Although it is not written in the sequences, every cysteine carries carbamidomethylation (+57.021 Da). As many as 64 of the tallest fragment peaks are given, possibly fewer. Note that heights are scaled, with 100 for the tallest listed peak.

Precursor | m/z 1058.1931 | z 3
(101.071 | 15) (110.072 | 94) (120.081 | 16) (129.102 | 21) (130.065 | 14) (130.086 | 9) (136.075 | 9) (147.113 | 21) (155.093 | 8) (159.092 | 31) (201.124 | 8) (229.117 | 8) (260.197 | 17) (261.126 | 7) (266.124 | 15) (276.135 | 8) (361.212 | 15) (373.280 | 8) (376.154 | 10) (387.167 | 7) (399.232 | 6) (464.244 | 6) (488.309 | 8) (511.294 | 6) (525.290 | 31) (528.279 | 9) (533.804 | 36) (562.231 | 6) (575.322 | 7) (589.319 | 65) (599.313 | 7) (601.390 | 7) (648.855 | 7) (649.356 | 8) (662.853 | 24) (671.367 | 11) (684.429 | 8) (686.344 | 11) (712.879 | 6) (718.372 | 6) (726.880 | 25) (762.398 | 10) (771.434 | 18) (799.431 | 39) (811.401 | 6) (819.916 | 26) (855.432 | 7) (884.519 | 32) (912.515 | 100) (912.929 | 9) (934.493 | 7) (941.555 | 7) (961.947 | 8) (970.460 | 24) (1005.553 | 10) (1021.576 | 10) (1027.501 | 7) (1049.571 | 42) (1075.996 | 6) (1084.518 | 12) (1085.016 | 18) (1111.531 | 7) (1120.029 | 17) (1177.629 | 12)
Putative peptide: RLEEASLLHQFQADADDIDAWM[+15.9949]LDILK (confidence 99%)
Calculated mass: 3171.5547 Da | Mass error: +0.9 ppm | Matched intensity: 85% | Cleavages seen: 21 of 26 | Species: Homo sapiens | Measured neutral mass: 3171.557 Da | Order taken from the database: R1-E3, I18-D19, W21-M22
Peak labels:
(101.071 | 15)[Q immonium] (110.072 | 94)[H immonium] (120.081 | 16)[F immonium] (129.102 | 21)[y1-H2O] (130.065 | 14)[?] (130.086 | 9)[y1-NH3] (136.075 | 9)[?] (147.113 | 21)[y1] (155.093 | 8)[?] (159.092 | 31)[W immonium] (201.124 | 8)[internal-SL] (229.117 | 8)[internal-DI] (260.197 | 17)[y2] (261.126 | 7)[internal-M[+15.9949]L] (266.124 | 15)[internal-HQ] (276.135 | 8)[internal-QF] (361.212 | 15)[?] (373.280 | 8)[y3] (376.154 | 10)[internal-M[+15.9949]LD] (387.167 | 7)[?] (399.232 | 6)[b3] (464.244 | 6)[?] (488.309 | 8)[y4] (511.294 | 6)[?] (525.290 | 31)[b9^2] (528.279 | 9)[b4] (533.804 | 36)[?] (562.231 | 6)[internal-WM[+15.9949]LD] (575.322 | 7)[?] (589.319 | 65)[b10^2] (599.313 | 7)[b5] (601.390 | 7)[y5] (648.855 | 7)[?] (649.356 | 8)[?] (662.853 | 24)[b11^2] (671.367 | 11)[?] (684.429 | 8)[y6-CH4SO] (686.344 | 11)[b6] (712.879 | 6)[?] (718.372 | 6)[b12-NH3^2] (726.880 | 25)[b12^2] (762.398 | 10)[b13^2] (771.434 | 18)[a7] (799.431 | 39)[b7] (811.401 | 6)[b14-NH3^2] (819.916 | 26)[b14^2] (855.432 | 7)[b15^2] (884.519 | 32)[a8] (912.515 | 100)[b8] (912.929 | 9)[?] (934.493 | 7)[y7] (941.555 | 7)[?] (961.947 | 8)[b17-NH3^2] (970.460 | 24)[b17^2] (1005.553 | 10)[y8] (1021.576 | 10)[a9] (1027.501 | 7)[?] (1049.571 | 42)[b9] (1075.996 | 6)[b19-NH3^2] (1084.518 | 12)[b19^2] (1085.016 | 18)[b19^2 13C] (1111.531 | 7)[b20-NH3^2] (1120.029 | 17)[b20^2] (1177.629 | 12)[b10]

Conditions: This one is from Homo sapiens. The sample: material: peripheral blood mononuclear cells; treatment: untreated control; extract: nuclear proteins; method: Q Exactive LC-MS/MS. Enzyme: trypsin. The method of fragmentation was HCD.